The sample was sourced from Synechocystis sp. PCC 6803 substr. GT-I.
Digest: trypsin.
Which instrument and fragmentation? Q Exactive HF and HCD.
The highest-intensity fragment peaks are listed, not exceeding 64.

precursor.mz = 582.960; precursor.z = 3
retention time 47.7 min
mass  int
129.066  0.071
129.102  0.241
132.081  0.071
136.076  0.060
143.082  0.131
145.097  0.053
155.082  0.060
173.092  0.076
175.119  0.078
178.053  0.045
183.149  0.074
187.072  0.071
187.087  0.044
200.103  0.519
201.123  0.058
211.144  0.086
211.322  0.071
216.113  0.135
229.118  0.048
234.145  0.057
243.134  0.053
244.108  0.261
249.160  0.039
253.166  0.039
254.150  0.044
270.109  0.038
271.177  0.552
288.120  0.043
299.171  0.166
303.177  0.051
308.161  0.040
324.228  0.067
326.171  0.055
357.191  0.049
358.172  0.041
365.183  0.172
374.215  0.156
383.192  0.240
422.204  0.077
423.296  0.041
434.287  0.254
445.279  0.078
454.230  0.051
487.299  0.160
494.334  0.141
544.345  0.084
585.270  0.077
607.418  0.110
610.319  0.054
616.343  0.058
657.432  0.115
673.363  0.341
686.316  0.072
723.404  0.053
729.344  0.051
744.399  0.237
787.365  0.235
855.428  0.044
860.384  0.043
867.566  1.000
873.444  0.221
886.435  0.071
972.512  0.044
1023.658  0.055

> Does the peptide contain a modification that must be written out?
None to report.

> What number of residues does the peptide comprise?
Number of residues: 16.

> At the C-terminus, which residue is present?
Arginine, R.

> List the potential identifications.
GWLETSTVEAGELAQR
Match confidence: 99%

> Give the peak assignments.
175.119 is y1; 216.113 is a2; 244.108 is b2; 303.177 is y2; 357.191 is b3; 374.215 is y3; 487.299 is y4; 616.343 is y5; 673.363 is y6; 744.399 is y7; 855.428 is y8-H2O; 873.444 is y8; 972.512 is y9
Likely interfering peptide: AAGVPLIVAINK/2 at m/z 583.37, with 143.082 is b2; 200.103 is b3; 299.171 is b4; 445.279 is y4; 544.345 is y5; 657.432 is y6; 867.566 is y8; 1023.658 is y10